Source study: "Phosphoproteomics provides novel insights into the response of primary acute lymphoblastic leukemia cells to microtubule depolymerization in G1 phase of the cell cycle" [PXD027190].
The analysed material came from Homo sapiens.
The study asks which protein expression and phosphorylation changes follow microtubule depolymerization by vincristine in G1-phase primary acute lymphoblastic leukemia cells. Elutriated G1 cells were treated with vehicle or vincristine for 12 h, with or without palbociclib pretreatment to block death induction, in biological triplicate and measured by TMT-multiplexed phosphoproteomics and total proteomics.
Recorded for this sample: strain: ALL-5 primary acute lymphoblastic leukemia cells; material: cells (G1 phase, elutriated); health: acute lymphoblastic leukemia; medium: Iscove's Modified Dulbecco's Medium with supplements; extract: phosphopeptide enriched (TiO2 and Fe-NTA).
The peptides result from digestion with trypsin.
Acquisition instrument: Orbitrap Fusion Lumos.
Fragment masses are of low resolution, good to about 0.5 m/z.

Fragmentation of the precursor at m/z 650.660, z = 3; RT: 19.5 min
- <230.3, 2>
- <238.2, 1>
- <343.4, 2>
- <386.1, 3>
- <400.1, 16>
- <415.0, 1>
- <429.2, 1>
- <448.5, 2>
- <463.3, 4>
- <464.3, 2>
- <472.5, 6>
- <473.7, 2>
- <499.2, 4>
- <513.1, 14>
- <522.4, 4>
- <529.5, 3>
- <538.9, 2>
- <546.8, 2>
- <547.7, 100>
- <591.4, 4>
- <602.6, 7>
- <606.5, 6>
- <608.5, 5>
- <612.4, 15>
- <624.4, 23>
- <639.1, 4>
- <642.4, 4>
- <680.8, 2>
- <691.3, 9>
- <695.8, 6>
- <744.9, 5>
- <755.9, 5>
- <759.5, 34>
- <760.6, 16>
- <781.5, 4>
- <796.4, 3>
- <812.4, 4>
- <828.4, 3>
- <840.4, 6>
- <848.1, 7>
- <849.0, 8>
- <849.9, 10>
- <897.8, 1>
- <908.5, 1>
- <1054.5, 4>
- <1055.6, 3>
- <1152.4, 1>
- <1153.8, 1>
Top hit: [+229.1629]-LEGIRPES[+79.9663]PAQGSGSR
Chance of being right: 99%
Mods: a TMT 6/10/11-plex tag on the N-terminus and phosphorylation on S8; Molecular formula: C75[13C]4H134N24[15N]O30P; Explained intensity: 70%; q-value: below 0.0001; Protein: Paladin (PALD1, Q9ULE6); Protein's organism: Homo sapiens; Order not shown by the fragments: P6-E7, P9-A10, G12-R16
Annotation:
547.7,b(8)-H3PO4++
759.5,y(8)
624.4,b(4)-H2O
760.6,y(8) isotope
400.1,b(5)++
513.1,b(7)++
691.3,y(14)-H3PO4++
472.5,b(2)
695.8,b(11)-H3PO4++
781.5,b(5)-NH3
463.3,y(5)
591.4,y(6)
1054.5,y(11)-H3PO4
642.4,b(4)
796.4,b(14)-H3PO4++
828.4,y(9)-H3PO4
529.5,b(3)
343.4,b(1)
464.3,y(5) isotope
473.7,b(2) isotope